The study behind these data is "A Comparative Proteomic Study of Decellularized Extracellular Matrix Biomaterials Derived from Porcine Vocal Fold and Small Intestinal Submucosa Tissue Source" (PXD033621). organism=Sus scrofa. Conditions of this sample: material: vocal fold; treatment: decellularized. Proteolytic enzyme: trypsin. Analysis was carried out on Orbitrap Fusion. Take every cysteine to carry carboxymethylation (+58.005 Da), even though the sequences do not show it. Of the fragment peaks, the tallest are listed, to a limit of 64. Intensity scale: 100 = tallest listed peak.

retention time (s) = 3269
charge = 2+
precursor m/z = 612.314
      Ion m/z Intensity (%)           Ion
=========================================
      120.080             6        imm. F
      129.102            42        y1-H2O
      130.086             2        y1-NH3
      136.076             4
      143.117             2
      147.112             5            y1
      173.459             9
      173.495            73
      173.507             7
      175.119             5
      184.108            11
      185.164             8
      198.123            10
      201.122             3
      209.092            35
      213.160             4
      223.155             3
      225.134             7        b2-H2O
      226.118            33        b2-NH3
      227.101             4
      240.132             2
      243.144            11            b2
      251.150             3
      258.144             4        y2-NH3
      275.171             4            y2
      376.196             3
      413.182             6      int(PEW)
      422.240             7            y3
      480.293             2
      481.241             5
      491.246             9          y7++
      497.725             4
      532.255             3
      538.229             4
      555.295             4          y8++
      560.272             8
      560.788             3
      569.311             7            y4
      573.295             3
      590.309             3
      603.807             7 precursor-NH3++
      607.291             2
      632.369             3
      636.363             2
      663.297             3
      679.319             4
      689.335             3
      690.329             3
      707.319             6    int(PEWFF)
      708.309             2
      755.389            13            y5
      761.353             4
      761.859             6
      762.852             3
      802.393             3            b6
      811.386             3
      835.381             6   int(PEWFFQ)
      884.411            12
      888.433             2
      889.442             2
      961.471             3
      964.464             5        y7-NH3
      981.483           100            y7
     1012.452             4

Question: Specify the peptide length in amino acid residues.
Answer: 9 residues in total.

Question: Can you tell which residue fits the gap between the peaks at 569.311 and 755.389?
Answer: Gap of 186.078 observed, consistent with residue mass 186.079 for tryptophan (W).

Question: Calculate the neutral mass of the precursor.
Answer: 1222.613 Da = 2 × (m/z − 1.00728).

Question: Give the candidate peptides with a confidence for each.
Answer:
#1 NKPEWFFQK, 0.99